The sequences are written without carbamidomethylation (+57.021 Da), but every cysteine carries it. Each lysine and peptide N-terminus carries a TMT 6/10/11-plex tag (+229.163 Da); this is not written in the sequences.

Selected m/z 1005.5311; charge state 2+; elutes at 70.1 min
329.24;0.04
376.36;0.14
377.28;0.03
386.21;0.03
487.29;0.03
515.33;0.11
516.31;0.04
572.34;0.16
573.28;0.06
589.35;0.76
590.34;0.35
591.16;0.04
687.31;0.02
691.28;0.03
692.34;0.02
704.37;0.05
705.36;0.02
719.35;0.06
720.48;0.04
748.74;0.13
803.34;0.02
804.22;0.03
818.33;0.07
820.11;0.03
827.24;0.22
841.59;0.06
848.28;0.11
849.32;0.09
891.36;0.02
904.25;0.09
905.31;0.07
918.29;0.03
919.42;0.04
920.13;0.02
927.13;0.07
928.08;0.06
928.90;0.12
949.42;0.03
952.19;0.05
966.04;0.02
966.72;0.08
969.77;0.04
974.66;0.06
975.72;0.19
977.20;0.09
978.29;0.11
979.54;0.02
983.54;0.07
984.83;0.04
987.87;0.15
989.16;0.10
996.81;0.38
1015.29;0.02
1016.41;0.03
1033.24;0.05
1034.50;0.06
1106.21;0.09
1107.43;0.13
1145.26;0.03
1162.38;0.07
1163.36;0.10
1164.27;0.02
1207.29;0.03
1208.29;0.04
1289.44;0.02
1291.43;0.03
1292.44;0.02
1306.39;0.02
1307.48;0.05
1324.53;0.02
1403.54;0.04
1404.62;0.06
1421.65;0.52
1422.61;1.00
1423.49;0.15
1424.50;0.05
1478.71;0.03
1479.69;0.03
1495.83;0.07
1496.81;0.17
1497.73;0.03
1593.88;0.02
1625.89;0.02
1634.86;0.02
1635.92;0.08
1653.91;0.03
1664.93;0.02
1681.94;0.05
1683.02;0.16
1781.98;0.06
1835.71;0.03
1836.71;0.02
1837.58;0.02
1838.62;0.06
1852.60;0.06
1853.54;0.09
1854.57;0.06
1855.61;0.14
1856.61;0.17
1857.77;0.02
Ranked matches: {"VGEGFEEETVDGRK": "99%"}
Theoretical neutral mass: 2009.0471 Da | Matched intensity: 41% | Bonds covered: 12 of 13 | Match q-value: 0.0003 | Taxon: Homo sapiens | Observed mass: 2009.048 Da | Stretches of unproven order: G12-R13
Assigned peaks:
- 376.36: y1
- 589.35: y3
- 704.37: y4
- 803.34: y5
- 904.25: y6
- 1495.83: y11
- 748.74: y11++
- 1681.94: y13
- 329.24: b1
- 386.21: b2
- 515.33: b3
- 572.34: b4
- 719.35: b5
- 848.28: b6
- 977.20: b7
- 1106.21: b8
- 1421.65: b11
- 1634.86: b13
- 687.31: y4-NH3
- 1403.54: b11-H2O
- 487.29: a3
- 691.28: a5
- 949.42: a7
- 996.81: p-H2O++
- 377.28: y1 iso1
- 516.31: b3 iso1
- 573.28: b4 iso1
- 590.34: y3 iso1
- 705.36: y4 iso1

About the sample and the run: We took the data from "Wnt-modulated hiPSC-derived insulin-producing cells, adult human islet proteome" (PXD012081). Derived from Homo sapiens. The sample: run type: fraction series; material: hiPSC-derived pancreatic endocrine cells and adult pancreatic islets (mixed in TMT pool); extract: basic pH reversed-phase peptide fraction. Enzyme: trypsin. MS2 spectra: CID, acquired on Orbitrap Fusion. The fragment scans are low resolution (about ±0.5 m/z).